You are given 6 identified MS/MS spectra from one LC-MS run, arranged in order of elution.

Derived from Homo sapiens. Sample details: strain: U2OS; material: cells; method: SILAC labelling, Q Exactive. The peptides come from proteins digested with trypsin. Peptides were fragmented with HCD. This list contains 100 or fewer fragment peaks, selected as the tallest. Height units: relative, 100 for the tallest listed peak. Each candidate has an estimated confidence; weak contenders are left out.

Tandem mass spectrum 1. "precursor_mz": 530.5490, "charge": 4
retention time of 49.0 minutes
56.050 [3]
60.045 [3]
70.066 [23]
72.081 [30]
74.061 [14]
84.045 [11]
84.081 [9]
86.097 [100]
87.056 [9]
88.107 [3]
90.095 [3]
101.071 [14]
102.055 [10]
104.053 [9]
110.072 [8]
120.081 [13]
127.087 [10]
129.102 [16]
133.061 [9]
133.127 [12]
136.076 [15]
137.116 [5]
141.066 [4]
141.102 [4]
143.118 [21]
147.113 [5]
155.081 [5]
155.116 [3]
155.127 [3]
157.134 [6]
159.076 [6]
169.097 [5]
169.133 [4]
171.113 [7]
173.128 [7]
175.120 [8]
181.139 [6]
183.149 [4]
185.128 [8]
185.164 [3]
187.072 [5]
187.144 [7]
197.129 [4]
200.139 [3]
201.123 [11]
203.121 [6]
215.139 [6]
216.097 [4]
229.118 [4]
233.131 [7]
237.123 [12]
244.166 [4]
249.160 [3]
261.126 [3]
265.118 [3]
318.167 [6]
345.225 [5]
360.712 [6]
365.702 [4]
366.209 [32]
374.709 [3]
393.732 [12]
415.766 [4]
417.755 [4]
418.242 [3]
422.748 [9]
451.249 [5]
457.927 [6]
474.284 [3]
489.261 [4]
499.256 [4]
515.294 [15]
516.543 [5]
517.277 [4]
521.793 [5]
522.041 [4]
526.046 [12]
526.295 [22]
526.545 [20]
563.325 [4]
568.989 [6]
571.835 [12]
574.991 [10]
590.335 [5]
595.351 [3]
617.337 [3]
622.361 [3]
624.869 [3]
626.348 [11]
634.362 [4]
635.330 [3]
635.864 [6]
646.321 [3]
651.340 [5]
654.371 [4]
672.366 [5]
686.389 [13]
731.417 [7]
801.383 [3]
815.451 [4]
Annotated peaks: 175.120 [y1] | 345.225 [y3] | 393.732 [y7²⁺] | 451.249 [y8²⁺] | 515.294 [y9²⁺] | 571.835 [y10²⁺] | 635.864 [y11²⁺] | 686.389 [y12²⁺] | 457.927 [y12³⁺] | 574.991 [y15³⁺] | 155.081 [b2] | 635.330 [b6] | 318.167 [b6²⁺] | 374.709 [b7²⁺] | 489.261 [b9²⁺] | 563.325 [y10-NH3²⁺] | 365.702 [b7-H2O²⁺] | 127.087 [a2] | 526.046 [precursor-H2O⁴⁺] | 526.295 [precursor-NH3⁴⁺] | 70.066 [P immonium] | 72.081 [V immonium] | 74.061 [T immonium] | 84.045 [Q-NH3 immonium] | 84.081 [K-NH3 immonium] | 86.097 [L/I immonium] | 87.056 [N immonium] | 101.071 [Q immonium] | 110.072 [H immonium] | 526.545 [precursor-NH3⁴⁺ M+1]
Rank 1: GPNKHTLTQIKDAVRDGLR (99%)
Mass error: +0.5 ppm | Share of listed intensity explained: 48%

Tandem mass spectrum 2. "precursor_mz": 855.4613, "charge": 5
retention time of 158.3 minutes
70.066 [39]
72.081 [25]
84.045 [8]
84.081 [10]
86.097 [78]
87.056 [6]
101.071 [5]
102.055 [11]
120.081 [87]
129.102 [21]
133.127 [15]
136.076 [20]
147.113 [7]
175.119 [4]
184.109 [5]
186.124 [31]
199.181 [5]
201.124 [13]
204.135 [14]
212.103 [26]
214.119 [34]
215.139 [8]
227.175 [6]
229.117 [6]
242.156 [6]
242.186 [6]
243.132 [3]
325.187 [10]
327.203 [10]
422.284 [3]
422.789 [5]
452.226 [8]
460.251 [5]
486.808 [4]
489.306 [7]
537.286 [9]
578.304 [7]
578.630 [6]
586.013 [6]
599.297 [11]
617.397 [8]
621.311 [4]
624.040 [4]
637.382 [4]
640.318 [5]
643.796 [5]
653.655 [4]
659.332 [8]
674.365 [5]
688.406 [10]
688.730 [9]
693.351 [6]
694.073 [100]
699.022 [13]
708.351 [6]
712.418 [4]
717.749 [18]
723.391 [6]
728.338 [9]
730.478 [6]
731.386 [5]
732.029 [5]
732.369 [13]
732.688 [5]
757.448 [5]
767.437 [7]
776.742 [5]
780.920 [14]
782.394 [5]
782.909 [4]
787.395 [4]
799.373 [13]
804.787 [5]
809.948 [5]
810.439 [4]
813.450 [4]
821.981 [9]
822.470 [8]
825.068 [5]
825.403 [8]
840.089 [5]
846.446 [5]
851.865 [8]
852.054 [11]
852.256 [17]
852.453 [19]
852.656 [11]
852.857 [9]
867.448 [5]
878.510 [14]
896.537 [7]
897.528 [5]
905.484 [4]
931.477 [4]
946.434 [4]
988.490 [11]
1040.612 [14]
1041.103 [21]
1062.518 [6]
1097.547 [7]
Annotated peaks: 147.113 [y1] | 204.135 [y2] | 489.306 [y5] | 617.397 [y6] | 730.478 [y7] | 422.284 [y8²⁺] | 486.808 [y9²⁺] | 757.448 [y14²⁺] | 821.981 [y15²⁺] | 878.510 [y16²⁺] | 586.013 [y16³⁺] | 1040.612 [y19²⁺] | 694.073 [y19³⁺] | 717.749 [y20³⁺] | 804.787 [y23³⁺] | 214.119 [b2] | 327.203 [b3] | 674.365 [b12²⁺] | 731.386 [b13²⁺] | 780.920 [b14²⁺] | 578.304 [b16³⁺] | 931.477 [b17²⁺] | 621.311 [b17³⁺] | 640.318 [b18³⁺] | 988.490 [b19²⁺] | 659.332 [b19³⁺] | 708.351 [b20³⁺] | 1097.547 [b21²⁺] | 732.029 [b21³⁺] | 840.089 [b24³⁺] | 129.102 [y1-H2O] | 813.450 [y15-NH3²⁺] | 87.056 [a1] | 186.124 [a2] | 851.865 [precursor-H2O⁵⁺] | 852.054 [precursor-NH3⁵⁺] | 184.109 [int(PN-CO)] | 199.181 [int(IL-CO)] | 212.103 [int(PN)] | 215.139 [int(LE-CO)] | 227.175 [int(IL)] | 242.186 [int(IK)] | 243.132 [int(LE)] | 325.187 [int(PNI)] | 70.066 [P immonium] | 72.081 [V immonium] | 84.045 [E-H2O immonium] | 84.081 [K-NH3 immonium] | 86.097 [L/I immonium] | 102.055 [E immonium] | 120.081 [F immonium] | 136.076 [Y immonium] | 732.369 [b21³⁺ M+1] | 852.256 [precursor-NH3⁵⁺ M+1] | 852.453 [precursor-NH3⁵⁺ M+2] | 852.656 [precursor-NH3⁵⁺ M+3]
Rank 1: NVIKEKYGKDATNVGDEGGFAPNILENKEGLELLKTAIGK (99%)
Mass error: +1.4 ppm | Share of listed intensity explained: 73%

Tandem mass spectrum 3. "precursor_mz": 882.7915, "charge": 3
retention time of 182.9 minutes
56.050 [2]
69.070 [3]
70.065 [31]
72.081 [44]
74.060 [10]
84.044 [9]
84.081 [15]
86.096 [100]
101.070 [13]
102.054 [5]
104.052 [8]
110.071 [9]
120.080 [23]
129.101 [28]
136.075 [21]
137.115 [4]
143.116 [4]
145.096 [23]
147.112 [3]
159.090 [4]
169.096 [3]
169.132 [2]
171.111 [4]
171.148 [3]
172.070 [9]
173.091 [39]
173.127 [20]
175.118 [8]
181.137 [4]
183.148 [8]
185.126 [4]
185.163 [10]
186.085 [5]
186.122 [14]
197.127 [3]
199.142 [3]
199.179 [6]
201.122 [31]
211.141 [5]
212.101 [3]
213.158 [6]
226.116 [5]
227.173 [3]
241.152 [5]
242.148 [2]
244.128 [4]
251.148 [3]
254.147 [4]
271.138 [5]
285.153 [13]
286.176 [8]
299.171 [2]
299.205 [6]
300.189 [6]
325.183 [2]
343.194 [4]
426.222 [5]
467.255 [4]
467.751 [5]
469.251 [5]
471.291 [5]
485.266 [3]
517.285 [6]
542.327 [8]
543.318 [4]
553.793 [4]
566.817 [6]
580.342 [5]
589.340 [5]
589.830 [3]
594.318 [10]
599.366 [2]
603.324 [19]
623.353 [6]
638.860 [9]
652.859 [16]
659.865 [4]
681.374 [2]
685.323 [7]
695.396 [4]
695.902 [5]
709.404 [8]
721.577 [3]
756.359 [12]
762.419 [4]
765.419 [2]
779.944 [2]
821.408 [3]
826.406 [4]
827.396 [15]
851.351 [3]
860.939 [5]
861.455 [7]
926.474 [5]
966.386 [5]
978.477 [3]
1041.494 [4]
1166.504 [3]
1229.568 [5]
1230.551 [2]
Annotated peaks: 175.118 [y1] | 469.251 [y3] | 685.323 [y5] | 756.359 [y6] | 827.396 [y7] | 926.474 [y8] | 1041.494 [y9] | 1229.568 [y11] | 173.091 [b2] | 286.176 [b3] | 343.194 [b4] | 471.291 [b5] | 542.327 [b6] | 762.419 [b8] | 978.477 [b10] | 553.793 [b11²⁺] | 603.324 [b12²⁺] | 652.859 [b13²⁺] | 709.404 [b14²⁺] | 860.939 [b17²⁺] | 325.183 [b4-H2O] | 594.318 [b12-H2O²⁺] | 74.060 [a1] | 145.096 [a2] | 143.116 [int(IG-CO)] | 171.111 [int(IG)] | 171.148 [int(VV-CO)] | 185.126 [int(AI)] | 185.163 [int(VI-CO)] | 186.122 [int(GK)] | 199.142 [int(VV)] | 213.158 [int(VI)] | 242.148 [int(AIG)] | 244.128 [int(DK)] | 299.205 [int(IGK)] | 72.081 [V immonium] | 84.044 [E-H2O immonium] | 84.081 [K-NH3 immonium] | 86.096 [L/I immonium] | 102.054 [E immonium] | 104.052 [M immonium] | 120.080 [F immonium] | 136.075 [Y immonium]
Rank 1: TAIGKAGYTDKVVIGMDVAASEFFR (99%)
Mass error: +0.1 ppm | Share of listed intensity explained: 59%

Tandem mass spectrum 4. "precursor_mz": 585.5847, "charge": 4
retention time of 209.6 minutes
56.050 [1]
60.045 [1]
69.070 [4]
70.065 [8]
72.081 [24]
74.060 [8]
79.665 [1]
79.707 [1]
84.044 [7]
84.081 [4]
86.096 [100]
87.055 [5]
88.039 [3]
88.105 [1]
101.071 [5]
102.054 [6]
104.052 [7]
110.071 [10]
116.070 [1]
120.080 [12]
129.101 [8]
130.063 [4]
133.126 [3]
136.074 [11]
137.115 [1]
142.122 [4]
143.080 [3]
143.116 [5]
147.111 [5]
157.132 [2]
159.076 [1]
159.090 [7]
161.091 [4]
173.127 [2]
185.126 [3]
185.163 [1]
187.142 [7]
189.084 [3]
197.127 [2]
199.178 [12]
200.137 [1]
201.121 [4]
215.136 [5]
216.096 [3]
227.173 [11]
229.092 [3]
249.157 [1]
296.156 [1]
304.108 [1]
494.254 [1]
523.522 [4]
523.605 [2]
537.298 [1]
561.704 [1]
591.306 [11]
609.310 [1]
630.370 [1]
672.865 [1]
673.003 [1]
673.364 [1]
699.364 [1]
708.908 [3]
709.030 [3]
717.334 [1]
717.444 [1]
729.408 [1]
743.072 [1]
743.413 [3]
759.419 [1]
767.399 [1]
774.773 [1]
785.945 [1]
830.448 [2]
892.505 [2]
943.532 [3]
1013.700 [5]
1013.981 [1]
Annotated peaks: 147.111 [y1] | 74.060 [y1²⁺] | 494.254 [y4] | 591.306 [y5] | 296.156 [y5²⁺] | 672.865 [y11²⁺] | 729.408 [y12²⁺] | 785.945 [y13²⁺] | 892.505 [y15²⁺] | 215.136 [b2] | 129.101 [y1-H2O] | 197.127 [b2-H2O] | 187.142 [a2] | 199.178 [int(LI-CO)] | 216.096 [int(TN)] | 227.173 [int(LI)] | 229.092 [int(NN)] | 60.045 [S immonium] | 70.065 [P immonium] | 72.081 [V immonium] | 84.081 [K-NH3 immonium] | 86.096 [L/I immonium] | 87.055 [N immonium] | 88.039 [D immonium] | 110.071 [H immonium] | 120.080 [F immonium] | 136.074 [Y immonium] | 673.364 [y11²⁺ M+1]
Rank 1: ITNNINVLIKDLFHIPPSYK (90%)
Mass error: +2.0 ppm | Share of listed intensity explained: 68%

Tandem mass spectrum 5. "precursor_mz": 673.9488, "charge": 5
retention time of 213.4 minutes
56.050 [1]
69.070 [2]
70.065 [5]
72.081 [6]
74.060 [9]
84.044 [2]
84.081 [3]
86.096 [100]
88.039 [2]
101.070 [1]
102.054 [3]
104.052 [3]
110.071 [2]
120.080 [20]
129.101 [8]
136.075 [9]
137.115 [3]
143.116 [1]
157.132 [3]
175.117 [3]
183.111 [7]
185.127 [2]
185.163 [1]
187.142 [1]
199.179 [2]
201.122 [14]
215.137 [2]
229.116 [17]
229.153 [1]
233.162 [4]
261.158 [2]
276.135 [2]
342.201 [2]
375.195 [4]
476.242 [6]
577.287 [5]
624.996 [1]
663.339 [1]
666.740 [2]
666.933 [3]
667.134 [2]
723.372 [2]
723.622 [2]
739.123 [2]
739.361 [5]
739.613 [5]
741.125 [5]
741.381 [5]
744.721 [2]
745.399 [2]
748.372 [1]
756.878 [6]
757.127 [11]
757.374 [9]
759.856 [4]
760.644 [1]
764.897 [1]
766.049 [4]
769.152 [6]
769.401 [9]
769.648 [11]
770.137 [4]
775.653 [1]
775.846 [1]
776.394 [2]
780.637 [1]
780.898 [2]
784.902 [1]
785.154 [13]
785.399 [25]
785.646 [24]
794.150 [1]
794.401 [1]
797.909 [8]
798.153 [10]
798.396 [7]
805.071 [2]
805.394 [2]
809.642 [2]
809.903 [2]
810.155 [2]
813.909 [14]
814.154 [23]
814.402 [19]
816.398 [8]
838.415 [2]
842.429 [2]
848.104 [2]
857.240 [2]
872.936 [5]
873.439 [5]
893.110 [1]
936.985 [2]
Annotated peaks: 175.117 [y1] | 375.195 [y3] | 476.242 [y4] | 577.287 [y5] | 759.856 [y13²⁺] | 816.398 [y14²⁺] | 872.936 [y15²⁺] | 936.985 [y16²⁺] | 624.996 [y16³⁺] | 766.049 [y19³⁺] | 229.116 [b2] | 342.201 [b3] | 741.381 [b7] | 745.399 [b19³⁺] | 723.372 [b7-H2O] | 201.122 [a2] | 74.060 [T immonium] | 84.044 [E-H2O immonium] | 84.081 [K-NH3 immonium] | 86.096 [L/I immonium] | 88.039 [D immonium] | 102.054 [E immonium] | 104.052 [M immonium] | 120.080 [F immonium] | 136.075 [Y immonium] | 873.439 [y15²⁺ M+1]
Rank 1: LDLAGRDLTDYLM(ox)KILTERGYSFTTTAER (90%)
Mass error: +3.1 ppm | Share of listed intensity explained: 43%

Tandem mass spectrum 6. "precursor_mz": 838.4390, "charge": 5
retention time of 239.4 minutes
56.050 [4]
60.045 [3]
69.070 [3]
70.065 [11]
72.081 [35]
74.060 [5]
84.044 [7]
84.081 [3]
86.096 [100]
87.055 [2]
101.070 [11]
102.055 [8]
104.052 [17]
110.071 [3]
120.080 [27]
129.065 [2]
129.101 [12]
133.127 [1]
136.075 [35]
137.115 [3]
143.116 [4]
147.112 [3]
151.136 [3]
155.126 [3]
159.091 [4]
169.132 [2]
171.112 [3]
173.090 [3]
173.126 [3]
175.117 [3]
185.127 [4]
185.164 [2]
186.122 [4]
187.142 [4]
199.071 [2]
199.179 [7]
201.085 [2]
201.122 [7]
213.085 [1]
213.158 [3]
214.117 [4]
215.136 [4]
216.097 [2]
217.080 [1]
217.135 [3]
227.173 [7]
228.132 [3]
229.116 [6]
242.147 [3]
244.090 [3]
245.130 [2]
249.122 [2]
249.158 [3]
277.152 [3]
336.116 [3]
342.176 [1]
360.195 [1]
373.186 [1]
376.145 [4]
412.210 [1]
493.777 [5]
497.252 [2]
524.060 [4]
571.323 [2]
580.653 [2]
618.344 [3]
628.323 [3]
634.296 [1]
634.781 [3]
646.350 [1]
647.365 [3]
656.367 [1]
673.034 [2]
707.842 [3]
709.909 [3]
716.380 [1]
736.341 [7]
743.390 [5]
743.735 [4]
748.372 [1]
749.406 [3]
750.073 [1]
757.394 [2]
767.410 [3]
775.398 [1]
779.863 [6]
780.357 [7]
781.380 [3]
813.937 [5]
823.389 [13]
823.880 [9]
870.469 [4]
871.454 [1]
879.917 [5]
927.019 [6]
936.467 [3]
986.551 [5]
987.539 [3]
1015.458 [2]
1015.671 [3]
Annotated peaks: 175.117 [y1] | 360.195 [y3] | 497.252 [y4] | 412.210 [y7²⁺] | 634.296 [y11²⁺] | 707.842 [y12²⁺] | 736.341 [y13²⁺] | 779.863 [y14²⁺] | 823.389 [y15²⁺] | 879.917 [y16²⁺] | 936.467 [y17²⁺] | 201.085 [b2] | 757.394 [b14²⁺] | 813.937 [b15²⁺] | 870.469 [b16²⁺] | 580.653 [b16³⁺] | 927.019 [b17²⁺] | 618.344 [b17³⁺] | 749.406 [b20³⁺] | 249.122 [b5-H2O²⁺] | 748.372 [b14-H2O²⁺] | 173.090 [a2] | 173.126 [int(LS-CO)] | 185.127 [int(AL)] | 185.164 [int(LV-CO)] | 199.179 [int(IL-CO)] | 201.122 [int(LS)] | 213.085 [int(DP)] | 213.158 [int(LV)] | 227.173 [int(IL)] | 229.116 [int(DL)] | 249.158 [int(LY-CO)] | 277.152 [int(LY)] | 60.045 [S immonium] | 70.065 [P immonium] | 72.081 [V immonium] | 74.060 [T immonium] | 84.044 [E-H2O immonium] | 84.081 [K-NH3 immonium] | 86.096 [L/I immonium] | 87.055 [N immonium] | 101.070 [Q immonium] | 102.055 [E immonium] | 110.071 [H immonium] | 120.080 [F immonium] | 136.075 [Y immonium]
Rank 1: AEADKNDKSVKDLVILLYETALLSSGFSLEDPQTHANR (90%)
Mass error: +4.8 ppm | Share of listed intensity explained: 67%